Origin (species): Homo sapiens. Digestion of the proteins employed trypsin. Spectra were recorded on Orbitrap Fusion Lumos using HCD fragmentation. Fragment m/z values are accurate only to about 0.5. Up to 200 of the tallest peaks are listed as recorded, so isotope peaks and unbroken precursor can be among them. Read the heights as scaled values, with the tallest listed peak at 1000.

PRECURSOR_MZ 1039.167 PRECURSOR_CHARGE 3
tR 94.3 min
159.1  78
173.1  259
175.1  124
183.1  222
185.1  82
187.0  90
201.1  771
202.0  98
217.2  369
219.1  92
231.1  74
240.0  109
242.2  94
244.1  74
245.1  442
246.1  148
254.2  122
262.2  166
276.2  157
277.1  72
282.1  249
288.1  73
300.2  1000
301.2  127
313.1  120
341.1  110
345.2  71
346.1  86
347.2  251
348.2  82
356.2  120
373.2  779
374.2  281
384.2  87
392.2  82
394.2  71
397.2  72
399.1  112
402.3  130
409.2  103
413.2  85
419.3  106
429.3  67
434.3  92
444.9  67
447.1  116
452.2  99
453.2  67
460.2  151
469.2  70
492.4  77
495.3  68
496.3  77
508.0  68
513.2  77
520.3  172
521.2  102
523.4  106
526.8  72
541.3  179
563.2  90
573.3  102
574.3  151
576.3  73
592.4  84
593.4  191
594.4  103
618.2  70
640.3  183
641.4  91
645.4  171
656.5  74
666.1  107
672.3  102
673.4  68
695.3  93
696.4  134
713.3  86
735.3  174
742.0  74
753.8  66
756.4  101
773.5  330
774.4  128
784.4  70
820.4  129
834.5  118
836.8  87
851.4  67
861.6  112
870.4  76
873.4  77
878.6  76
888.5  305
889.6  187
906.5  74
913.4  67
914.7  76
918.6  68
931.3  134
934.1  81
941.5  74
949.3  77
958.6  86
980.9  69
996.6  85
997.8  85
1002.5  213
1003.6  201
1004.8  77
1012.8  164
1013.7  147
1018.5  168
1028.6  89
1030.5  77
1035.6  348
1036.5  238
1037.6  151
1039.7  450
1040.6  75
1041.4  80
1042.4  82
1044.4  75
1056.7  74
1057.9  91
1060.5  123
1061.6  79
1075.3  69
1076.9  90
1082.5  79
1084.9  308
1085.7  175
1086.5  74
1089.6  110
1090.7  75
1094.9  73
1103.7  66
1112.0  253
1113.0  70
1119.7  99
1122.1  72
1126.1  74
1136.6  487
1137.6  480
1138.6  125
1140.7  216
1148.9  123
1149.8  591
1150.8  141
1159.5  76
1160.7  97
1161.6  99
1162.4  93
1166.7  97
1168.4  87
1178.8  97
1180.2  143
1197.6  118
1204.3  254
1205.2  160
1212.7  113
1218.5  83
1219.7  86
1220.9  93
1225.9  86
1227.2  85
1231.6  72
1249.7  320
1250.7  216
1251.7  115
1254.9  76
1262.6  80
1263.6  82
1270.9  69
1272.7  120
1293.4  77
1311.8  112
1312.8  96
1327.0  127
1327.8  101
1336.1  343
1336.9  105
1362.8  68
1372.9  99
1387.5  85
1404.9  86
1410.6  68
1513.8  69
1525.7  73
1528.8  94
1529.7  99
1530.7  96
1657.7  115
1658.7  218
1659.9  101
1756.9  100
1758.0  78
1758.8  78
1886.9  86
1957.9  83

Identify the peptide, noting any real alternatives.
EAVFPFQPGSVAEVC[Glutathione]ITFDQANLTVK, high

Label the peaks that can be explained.
a2 at 173.1; b2-H2O at 183.1; b2 at 201.1; b3 at 300.2; y3 at 347.2; a4 at 419.3; b4-H2O at 429.3; y8++ at 444.9; y4 at 460.2; y5 at 574.3; y6 at 645.4; y7-NH3 at 756.4; y7 at 773.5; y7 isotope at 774.4; y8 at 888.5; y8 isotope at 889.6; b15++ at 934.1; y16++ at 1028.6; y9 at 1035.6; y9 isotope at 1036.5; b10 at 1060.5; b10 isotope at 1061.6; y10 at 1136.6; b11 at 1159.5; y11-H2O at 1231.6; y11 at 1249.7; y11 isotope at 1250.7; b21-H2O++ at 1262.6; y12 at 1657.7; y13 at 1756.9; y13 isotope at 1758.0

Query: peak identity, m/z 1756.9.
mz=1756.9; ion=y13; description=the last 13 residues (VCITFDQANLTVK), charge 1+